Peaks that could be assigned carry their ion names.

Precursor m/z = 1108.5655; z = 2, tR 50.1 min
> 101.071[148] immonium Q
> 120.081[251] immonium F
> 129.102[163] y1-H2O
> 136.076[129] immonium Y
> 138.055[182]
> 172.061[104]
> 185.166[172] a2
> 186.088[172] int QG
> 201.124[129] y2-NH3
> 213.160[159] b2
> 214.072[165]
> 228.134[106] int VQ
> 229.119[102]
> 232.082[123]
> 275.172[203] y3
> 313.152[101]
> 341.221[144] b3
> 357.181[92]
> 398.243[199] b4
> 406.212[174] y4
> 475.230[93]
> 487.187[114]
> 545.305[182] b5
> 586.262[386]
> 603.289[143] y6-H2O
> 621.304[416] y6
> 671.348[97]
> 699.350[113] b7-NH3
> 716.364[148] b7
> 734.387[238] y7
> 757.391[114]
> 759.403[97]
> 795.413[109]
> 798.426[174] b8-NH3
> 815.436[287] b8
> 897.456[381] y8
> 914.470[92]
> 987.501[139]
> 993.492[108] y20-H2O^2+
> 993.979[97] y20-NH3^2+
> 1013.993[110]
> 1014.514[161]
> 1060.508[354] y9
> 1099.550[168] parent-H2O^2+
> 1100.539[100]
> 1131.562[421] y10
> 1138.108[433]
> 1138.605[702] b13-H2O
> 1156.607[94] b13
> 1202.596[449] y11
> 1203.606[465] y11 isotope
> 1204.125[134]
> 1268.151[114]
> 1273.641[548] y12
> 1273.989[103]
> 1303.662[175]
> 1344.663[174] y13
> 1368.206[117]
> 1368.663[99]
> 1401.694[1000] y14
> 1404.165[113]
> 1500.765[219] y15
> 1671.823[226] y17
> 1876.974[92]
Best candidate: IVQGFGNVGAAAAYYLSQMGAK (99%)
Molecular formula: C100H154N26O29S
Calculated mass: 2215.1096 Da
Precursor error: +3.1 ppm
Backbone bonds with an ion: 16 of 21
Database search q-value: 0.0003
Taxon: Cellulophaga lytica
Observed mass: 2215.116 Da
Cleavage: one end was not made by the enzyme
Order not shown by the fragments: I1-V2, G6-N7, S17-Q18, G20-K22

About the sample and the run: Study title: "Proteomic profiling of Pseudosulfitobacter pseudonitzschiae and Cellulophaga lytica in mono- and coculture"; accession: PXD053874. Organisms in this study: Cellulophaga lytica and Pseudosulfitobacter pseudonitzschiae. The study examines how coculture on agar affects the proteomes of the marine bacteria Pseudosulfitobacter pseudonitzschiae SW and Cellulophaga lytica PlyA2, which interact through microbial hitchhiking. Monocultures of each strain and cocultures were grown on rich marine agar, with four biological replicate plates per condition, and analysed by label-free shotgun proteomics. Sample conditions: material: cells from agar colonies; medium: RMAR agar (1.2% agar). The proteins had been digested by trypsin. Acquired on Orbitrap Exploris 480 with HCD.